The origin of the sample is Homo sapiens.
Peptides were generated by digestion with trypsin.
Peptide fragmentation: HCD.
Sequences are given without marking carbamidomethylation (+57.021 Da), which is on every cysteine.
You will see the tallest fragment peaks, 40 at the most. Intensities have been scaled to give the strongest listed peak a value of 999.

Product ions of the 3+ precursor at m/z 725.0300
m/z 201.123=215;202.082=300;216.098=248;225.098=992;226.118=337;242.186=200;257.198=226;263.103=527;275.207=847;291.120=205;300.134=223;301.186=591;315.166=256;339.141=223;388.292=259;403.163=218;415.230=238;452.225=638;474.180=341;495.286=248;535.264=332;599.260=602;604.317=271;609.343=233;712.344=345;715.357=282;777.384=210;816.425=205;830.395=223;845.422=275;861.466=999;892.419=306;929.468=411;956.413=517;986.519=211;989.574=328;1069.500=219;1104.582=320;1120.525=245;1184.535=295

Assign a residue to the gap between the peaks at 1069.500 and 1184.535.
Subtraction gives 115.035, which matches the residue mass of aspartate (D) (115.027).

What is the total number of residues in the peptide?
Residue count: 18.

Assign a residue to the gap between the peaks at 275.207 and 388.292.
Between the peaks lies a gap of 113.085, matching leucine or isoleucine (L/I), for which the residue mass is 113.084.

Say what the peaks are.
861.47 [y7+], 225.10 [b2+], 275.21 [y2+], 452.23 [b4+], 599.26 [b5+], 956.41 [b8+], 712.34 [b6+], 474.18 [internal-SQEE], 535.26 [b5-CH4SO+], 1104.58 [y9+], 892.42 [b8-CH4SO+], 202.08 [internal-SN], 1184.54 [b10+], 388.29 [y3+], 315.17 [internal-SNL], 495.29 [y8++], 216.10 [internal-SQ], 1120.53 [b10-CH4SO+], 609.34 [y10++], 257.20 [y2-H2O+], 300.13 [b5++], 339.14 [b3+], 1069.50 [b9+], 777.38 [b7-CH4SO+], 242.19 [internal-IK]

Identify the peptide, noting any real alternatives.
HSNLM[Oxidation]LEDLDKSQEEIKK
Estimated confidence: 0.99

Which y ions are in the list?
y2, y3, y7, y8, y9 and y10.

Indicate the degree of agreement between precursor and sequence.
By calculation the m/z is 725.0317, which means an error of -2.3 ppm.

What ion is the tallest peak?
m/z 861.466 is y7+: the last 7 residues (SQEEIKK), charge 1+.

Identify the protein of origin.
Protein 4.1 (EPB41, P11171), residues 663 to 680.